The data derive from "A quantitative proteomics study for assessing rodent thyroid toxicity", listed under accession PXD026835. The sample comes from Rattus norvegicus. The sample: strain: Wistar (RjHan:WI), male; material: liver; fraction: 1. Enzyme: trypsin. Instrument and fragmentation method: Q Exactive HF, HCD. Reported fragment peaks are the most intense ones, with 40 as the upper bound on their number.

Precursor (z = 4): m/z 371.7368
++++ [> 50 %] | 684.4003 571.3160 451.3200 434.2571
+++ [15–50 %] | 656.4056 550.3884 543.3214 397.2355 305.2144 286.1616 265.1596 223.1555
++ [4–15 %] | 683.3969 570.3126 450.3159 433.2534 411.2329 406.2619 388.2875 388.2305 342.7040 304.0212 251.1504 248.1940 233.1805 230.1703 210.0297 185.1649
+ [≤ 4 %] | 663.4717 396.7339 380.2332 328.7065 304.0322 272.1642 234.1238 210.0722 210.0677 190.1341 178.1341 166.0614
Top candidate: [+304.2071]-EHLHIVK[+304.2071]
Probability: 99%
Formula: C56[13C]14H116N14[15N]4O16 | Calculated monoisotopic mass: 1482.9168 Da | Precursor error: +0.9 ppm | Share of listed intensity explained: 75% | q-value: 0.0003 | Protein match: Protein ERGIC-53 (Lman1, Q62902) | Organism: Rattus norvegicus | Order not shown by the fragments: none
Assigned peaks: int. HL-CO at 223.16 | int. HL at 251.15 | b2++ at 286.16 | cleaved tag at 305.21 | b3++ at 342.70 | a1 at 406.26 | b4++ at 411.23 | b1 at 434.26 | y1 at 451.32 | a2 at 543.32 | y2 at 550.39 | b2 at 571.32 | a3 at 656.41 | y3 at 663.47 | b3 at 684.40